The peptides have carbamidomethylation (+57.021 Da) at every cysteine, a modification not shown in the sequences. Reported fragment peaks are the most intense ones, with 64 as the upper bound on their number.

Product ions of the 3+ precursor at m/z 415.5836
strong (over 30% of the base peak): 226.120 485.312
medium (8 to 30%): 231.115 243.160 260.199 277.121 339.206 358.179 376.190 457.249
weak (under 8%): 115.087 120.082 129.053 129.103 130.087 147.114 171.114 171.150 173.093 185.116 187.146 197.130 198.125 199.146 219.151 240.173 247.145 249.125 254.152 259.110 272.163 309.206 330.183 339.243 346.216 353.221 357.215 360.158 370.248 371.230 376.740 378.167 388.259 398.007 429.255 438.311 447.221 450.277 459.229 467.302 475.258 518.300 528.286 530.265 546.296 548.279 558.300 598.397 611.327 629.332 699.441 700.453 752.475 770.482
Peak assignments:
- y1 +K, 147.114
- y2 +L, 260.199
- y3 +Q, 388.259
- y4 +P, 485.312
- y4++, 243.160
- y5 +L, 598.397
- y6 +T, 699.441
- y7 +A, 770.482
- b2 +EF, 277.121
- b3 +V, 376.190
- b4 +V, 475.258
- b5 +A, 546.296
- y1-H2O, 129.103
- y1-NH3, 130.087
- y3-H2O, 370.248
- y3-NH3, 371.230
- y4-H2O, 467.302
- y7-H2O, 752.475
- y7-H2O++, 376.740
- b2-H2O, 259.110
- b3-H2O, 358.179
- b4-H2O, 457.249
- b5-H2O, 528.286
- b6-H2O, 629.332
- a2, 249.125
- a5, 518.300
- int. VA, 171.114
- int. VV-CO, 171.150
- int. AT, 173.093
- int. PQ-CO, 198.125
- int. VV, 199.146
- int. FV-CO, 219.151
- int. PQ, 226.120
- int. FV, 247.145
- int. VAT-H2O, 254.152
- int. VAT, 272.163
- int. LPQ, 339.206
- int. FVV, 346.216
- imm. F, 120.082
Ranked matches:
1) EFVVATLPQLK - 0.99
Mods: none; Chemical formula: C59H97N13O16; Precursor error: +9.1 ppm; Intensity explained: 82%; Bonds covered: 9 of 10; Protein: Dynein axonemal assembly factor 11 (DNAAF11, Q86X45); Residues: 133-143; Precursor neutral mass: 1243.729 Da

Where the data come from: The sample derives from Homo sapiens. Proteins were proteolysed with trypsin. The method of fragmentation was HCD.